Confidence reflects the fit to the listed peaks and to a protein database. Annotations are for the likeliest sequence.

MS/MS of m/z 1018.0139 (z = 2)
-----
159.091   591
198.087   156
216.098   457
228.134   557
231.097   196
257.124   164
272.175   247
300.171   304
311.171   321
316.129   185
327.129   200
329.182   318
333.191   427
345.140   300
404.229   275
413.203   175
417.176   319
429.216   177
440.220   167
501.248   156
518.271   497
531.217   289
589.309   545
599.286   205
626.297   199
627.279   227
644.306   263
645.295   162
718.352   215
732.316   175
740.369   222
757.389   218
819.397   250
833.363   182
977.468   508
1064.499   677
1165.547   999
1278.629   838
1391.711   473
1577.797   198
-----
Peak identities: [(333.19, "y2 +WK"), (404.23, "y3 +A"), (518.27, "y4 +N"), (589.31, "y5 +A"), (718.35, "y6 +E"), (819.40, "y7 +T"), (977.47, "y9 +GT"), (1064.50, "y10 +S"), (1165.55, "y11 +T"), (1278.63, "y12 +L"), (1391.71, "y13 +L"), (1577.80, "y14 +W"), (228.13, "b2 +IN"), (329.18, "b3 +T"), (644.31, "b5 +Q[Deamidated]W"), (757.39, "b6 +L"), (501.25, "y4-NH3"), (311.17, "b3-H2O"), (626.30, "b5-H2O"), (627.28, "b5-NH3"), (198.09, "internal NT-H2O"), (216.10, "internal NT"), (231.10, "internal TQ[Deamidated]"), (257.12, "internal ANA"), (272.18, "internal WL-CO"), (300.17, "internal WL"), (316.13, "internal Q[Deamidated]W"), (327.13, "internal NTQ[Deamidated]-H2O"), (345.14, "internal NTQ[Deamidated]"), (417.18, "internal TQ[Deamidated]W"), (429.22, "internal Q[Deamidated]WL"), (531.22, "internal NTQ[Deamidated]W"), (159.09, "W immonium")]
Candidate peptides:
  INTQ[Deamidated]WLLTSGTTEANAWK (99%)
Modified residues: deamidation on Q4
Molecular formula: C91H139N23O30
Cleavages seen: 14 of 17
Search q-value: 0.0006
Protein: Streptavidin (P22629)
Protein positions: 128-145
Residues the ladder does not order: I1-N2, G10-T11, W17-K18

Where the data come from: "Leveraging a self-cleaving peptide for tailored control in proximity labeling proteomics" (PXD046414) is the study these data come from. Source organism: Homo sapiens. Sample details: material: cells; extract: streptavidin pull-down of biotinylated proteins. Proteolysis: trypsin. Spectra were acquired on Q Exactive HF. These are deconvoluted peaks, so an ion of higher charge, the precursor included, can appear at its 1+ m/z.